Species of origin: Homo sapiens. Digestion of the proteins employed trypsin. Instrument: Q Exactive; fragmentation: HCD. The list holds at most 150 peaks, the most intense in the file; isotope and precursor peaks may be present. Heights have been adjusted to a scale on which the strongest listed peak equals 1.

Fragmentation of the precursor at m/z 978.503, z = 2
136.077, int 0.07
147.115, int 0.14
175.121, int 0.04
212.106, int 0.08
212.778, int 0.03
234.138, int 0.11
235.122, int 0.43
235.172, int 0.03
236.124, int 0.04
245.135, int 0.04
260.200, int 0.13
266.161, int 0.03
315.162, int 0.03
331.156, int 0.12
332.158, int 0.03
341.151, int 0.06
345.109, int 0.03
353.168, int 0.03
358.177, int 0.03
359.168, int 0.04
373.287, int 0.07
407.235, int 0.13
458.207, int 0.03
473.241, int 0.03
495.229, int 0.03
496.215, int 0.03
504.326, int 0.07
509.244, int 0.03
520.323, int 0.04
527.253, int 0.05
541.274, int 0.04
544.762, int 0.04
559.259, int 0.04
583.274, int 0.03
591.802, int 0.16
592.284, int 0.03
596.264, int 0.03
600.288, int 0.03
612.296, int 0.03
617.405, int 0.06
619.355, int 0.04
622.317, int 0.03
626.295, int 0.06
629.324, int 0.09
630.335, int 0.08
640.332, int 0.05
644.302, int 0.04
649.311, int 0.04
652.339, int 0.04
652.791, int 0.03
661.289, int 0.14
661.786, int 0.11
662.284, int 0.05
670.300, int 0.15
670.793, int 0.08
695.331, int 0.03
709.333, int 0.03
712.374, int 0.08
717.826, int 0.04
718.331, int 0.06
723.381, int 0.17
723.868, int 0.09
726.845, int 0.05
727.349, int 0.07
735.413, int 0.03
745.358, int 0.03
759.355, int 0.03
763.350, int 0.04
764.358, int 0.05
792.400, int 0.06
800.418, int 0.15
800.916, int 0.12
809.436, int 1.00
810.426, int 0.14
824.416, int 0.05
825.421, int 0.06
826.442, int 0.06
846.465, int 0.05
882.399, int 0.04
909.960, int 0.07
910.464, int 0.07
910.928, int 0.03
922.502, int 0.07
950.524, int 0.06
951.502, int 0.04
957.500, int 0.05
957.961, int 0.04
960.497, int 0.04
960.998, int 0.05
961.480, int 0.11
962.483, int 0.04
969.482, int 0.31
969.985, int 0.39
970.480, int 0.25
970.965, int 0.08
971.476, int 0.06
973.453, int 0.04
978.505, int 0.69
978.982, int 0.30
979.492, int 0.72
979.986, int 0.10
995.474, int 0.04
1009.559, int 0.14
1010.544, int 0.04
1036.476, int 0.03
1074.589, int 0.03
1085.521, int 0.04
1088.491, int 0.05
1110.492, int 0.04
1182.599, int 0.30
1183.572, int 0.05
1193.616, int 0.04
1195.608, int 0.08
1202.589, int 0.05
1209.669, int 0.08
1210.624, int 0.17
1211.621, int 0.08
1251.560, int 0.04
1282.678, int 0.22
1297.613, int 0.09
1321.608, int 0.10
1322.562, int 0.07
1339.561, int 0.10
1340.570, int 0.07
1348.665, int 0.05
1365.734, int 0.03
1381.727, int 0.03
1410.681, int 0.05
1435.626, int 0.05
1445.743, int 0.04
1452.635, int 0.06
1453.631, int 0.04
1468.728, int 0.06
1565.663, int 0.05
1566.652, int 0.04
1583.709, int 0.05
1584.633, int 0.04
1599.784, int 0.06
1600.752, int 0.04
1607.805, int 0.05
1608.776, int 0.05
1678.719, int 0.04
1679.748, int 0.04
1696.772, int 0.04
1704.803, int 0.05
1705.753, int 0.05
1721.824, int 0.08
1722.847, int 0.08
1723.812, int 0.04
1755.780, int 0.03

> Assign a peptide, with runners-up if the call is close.
  HPNFNGNTLDNDIMLIK (prob. 99%)

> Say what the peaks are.
235.122: b2; 969.985: p-H2O^2 M+1; 969.482: p-H2O^2; 970.480: p-H2O^2 M+2; 670.300: b12^2; 147.115: y1; 661.289: b12-H2O^2; 260.200: y2; 331.156: b3-H2O; 661.786: b12-H2O^2 M+1; 1339.561: b12; 1721.824: y15; 909.960: y16^2; 373.287: y3; 727.349: b13^2 M+1; 504.326: y4; 1322.562: b12-NH3; 910.464: y16^2 M+1; 1340.570: b12 M+1; 617.405: y5; 718.331: b13-NH3^2; 1452.635: b13; 846.465: y7; 1704.803: y15-NH3; 662.284: b12-H2O^2 M+2; 726.845: b13^2; 1607.805: y14; 1565.663: b14-H2O; 1435.626: b13-NH3; 1583.709: b14; 236.124: b2 M+1; 1679.748: b15-NH3; 1453.631: b13 M+1; 1696.772: b15; 882.399: b8; 717.826: b13-H2O^2; 1110.492: b10; 995.474: b9; 332.158: b3-H2O M+1; 1074.589: y9